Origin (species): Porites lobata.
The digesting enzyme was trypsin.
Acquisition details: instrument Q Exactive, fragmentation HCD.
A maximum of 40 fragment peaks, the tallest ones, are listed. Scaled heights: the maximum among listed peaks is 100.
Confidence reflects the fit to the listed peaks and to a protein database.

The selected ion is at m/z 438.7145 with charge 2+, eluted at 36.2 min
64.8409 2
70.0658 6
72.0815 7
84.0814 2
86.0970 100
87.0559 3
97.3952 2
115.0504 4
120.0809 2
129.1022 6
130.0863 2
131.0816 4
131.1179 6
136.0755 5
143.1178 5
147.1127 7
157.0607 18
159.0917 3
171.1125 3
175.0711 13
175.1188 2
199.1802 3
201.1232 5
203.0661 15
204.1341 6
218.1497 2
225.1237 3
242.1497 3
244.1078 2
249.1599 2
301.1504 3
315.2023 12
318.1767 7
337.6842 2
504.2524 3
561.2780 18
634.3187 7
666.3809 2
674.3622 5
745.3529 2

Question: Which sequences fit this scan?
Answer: SDLGWNGK (0.99)

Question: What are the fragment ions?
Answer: 84.0814 K-NH3 immonium, 86.0970 L/I immonium, 87.0559 N immonium, 129.1022 y1-H2O, 130.0863 y1-NH3, 143.1178 int LG-CO, 147.1127 y1, 159.0917 W immonium, 171.1125 int LG, 175.0711 a2, 203.0661 b2, 204.1341 y2, 244.1078 int GW, 301.1504 y3-NH3, 318.1767 y3, 337.6842 y6(2+), 504.2524 y4, 561.2780 y5, 674.3622 y6

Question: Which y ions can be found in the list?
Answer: y1, y2, y3, y4, y5 and y6.

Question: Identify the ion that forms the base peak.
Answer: Identity of m/z 86.0970: L/I immonium - the immonium ion of leucine or isoleucine.

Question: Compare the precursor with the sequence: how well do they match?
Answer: +0.8 ppm, based on a calculated m/z of 438.7141.

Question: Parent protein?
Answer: L-dopachrome isomerase (PLOB_00017640, A0ABN8NIG0), residues 103 to 110.